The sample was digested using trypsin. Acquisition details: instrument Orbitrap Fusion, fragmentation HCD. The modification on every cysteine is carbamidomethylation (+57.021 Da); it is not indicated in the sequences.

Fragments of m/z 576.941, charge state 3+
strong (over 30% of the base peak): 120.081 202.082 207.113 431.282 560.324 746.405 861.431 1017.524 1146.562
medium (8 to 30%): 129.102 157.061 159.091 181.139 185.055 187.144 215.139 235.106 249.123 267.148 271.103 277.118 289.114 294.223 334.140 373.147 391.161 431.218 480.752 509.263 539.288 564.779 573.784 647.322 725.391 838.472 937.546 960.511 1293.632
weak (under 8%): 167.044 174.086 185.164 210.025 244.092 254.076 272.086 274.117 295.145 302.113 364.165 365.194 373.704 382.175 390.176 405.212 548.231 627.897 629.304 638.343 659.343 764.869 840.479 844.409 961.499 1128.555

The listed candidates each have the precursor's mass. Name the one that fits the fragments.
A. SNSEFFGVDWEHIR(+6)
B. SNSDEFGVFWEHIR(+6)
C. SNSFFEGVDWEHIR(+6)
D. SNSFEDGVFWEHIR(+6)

Answer: C (SNSFFEGVDWEHIR(+6)). The counts of b and y ions that match are 14 for A, 8 for B, 17 for C and 10 for D.

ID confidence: 99%
Labelled peaks: 181.139 [y1], 294.223 [y2], 431.282 [y3], 560.324 [y4], 746.405 [y5], 373.704 [y5^2], 861.431 [y6], 431.218 [y6^2], 480.752 [y7^2], 1017.524 [y8], 509.263 [y8^2], 1146.562 [y9], 573.784 [y9^2], 1293.632 [y10], 647.322 [y10^2], 202.082 [b2], 289.114 [b3], 365.194 [y5-NH3^2], 844.409 [y6-NH3], 1128.555 [y9-H2O], 564.779 [y9-H2O^2], 185.055 [b2-NH3], 271.103 [b3-H2O], 272.086 [b3-NH3], 174.086 [a2], 207.113 [SF-CO internal], 235.106 [SF internal], 249.123 [FE-CO internal], 267.148 [FF-CO internal], 274.117 [DW-CO internal], 277.118 [FE internal], 295.145 [FF internal], 302.113 [DW internal], 334.140 [FEG internal], 364.165 [SFF-H2O internal], 382.175 [SFF internal], 120.081 [Imm-F], 159.091 [Imm-W]